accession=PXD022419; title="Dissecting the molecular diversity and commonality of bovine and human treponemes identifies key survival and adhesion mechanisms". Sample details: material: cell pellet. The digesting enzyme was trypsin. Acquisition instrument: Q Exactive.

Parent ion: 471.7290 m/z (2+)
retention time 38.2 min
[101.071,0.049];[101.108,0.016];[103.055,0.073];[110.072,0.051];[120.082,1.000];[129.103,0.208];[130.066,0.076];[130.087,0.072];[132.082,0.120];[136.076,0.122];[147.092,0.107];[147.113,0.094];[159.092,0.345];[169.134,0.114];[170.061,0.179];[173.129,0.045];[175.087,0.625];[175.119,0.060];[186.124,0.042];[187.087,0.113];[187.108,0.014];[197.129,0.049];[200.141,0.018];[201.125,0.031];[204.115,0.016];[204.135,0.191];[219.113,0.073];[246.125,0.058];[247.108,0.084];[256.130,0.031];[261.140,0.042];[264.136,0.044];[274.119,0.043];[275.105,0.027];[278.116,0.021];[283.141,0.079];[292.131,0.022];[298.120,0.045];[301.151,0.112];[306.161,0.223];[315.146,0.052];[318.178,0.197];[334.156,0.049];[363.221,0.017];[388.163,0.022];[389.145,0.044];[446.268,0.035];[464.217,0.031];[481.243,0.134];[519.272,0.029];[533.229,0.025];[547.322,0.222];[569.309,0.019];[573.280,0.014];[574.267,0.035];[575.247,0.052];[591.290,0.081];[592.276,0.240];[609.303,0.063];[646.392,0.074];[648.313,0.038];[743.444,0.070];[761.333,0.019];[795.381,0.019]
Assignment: FWQYNGK
Match confidence: near certain
Mods: none | Molecular formula: C46H59N11O11 | Monoisotopic mass: 941.4396 Da | Precursor error: +4.1 ppm | Backbone bonds with an ion: 6 of 6 | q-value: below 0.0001 | Observed mass: 941.443 Da
Peak labels: Imm-F (120.082), Imm-W (159.092), y5-NH3 (592.276), a2 (306.161), y1-H2O (129.103), y3 (318.178), y2 (204.135), y4 (481.243), Imm-Y (136.076), y3-NH3 (301.151), y1 (147.113), y1-NH3 (130.087), y5 (609.303), internal WQ (315.146), b2 (334.156), Imm-Q (101.071), internal QY-CO (264.136), y2-H2O (186.124), y4-NH3 (464.217), internal QY (292.131), internal YN (278.116), y6 (795.381), Imm-K (101.108), y2-NH3 (187.108)